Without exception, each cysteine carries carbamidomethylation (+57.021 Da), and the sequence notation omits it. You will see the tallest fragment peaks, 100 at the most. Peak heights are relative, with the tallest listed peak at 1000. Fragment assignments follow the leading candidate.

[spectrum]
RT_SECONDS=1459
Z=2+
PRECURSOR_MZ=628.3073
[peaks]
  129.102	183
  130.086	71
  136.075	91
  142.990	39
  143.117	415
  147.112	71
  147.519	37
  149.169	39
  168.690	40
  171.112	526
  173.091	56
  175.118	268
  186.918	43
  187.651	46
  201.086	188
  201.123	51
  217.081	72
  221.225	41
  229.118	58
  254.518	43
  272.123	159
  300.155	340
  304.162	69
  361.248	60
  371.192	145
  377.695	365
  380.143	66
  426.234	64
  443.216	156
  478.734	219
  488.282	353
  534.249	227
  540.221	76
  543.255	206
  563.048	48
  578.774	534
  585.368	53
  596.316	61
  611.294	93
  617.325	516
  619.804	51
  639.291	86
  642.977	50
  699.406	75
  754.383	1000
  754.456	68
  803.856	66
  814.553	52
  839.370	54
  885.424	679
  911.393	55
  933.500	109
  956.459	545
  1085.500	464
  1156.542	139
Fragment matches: 175.118 = y1 +R; 304.162 = y2 +E; 488.282 = y4 +AI; 617.325 = y5 +E; 754.383 = y6 +H; 377.695 = y6^2; 885.424 = y7 +M; 443.216 = y7^2; 956.459 = y8 +A; 478.734 = y8^2; 1085.500 = y9 +E; 543.255 = y9^2; 1156.542 = y10 +A; 578.774 = y10^2; 171.112 = b2 +VA; 300.155 = b3 +E; 371.192 = b4 +A; 639.291 = b6 +MH; 839.370 = b8 +EA; 534.249 = y9-18^2; 143.117 = a2; 611.294 = a6; 173.091 = AE-28 internal; 201.086 = AE internal; 272.123 = AEA internal
Possible peptides:
#1 VAEAMHEAIER - very high
Theoretical neutral mass: 1254.6027 Da | Error: -2.1 ppm | Intensity explained: 81% | Backbone bonds with an ion: 10 of 10 | Protein: Pyruvate dehydrogenase E1 component subunit alpha (pdhA, A5FJN8) | Protein positions: 215-225 | Species: Flavobacterium johnsoniae | Neutral mass: 1254.600 Da | Residues whose order the peaks leave open: none

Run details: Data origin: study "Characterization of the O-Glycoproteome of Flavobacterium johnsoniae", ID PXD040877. Source species: Flavobacterium johnsoniae UW101. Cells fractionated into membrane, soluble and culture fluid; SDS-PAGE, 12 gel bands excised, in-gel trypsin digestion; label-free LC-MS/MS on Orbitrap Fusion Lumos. Sample conditions: strain: UW101; extract: SDS-PAGE gel bands, trypsin digest. Enzymatic digestion was performed using trypsin. For these measurements the instrument was Orbitrap Fusion Lumos.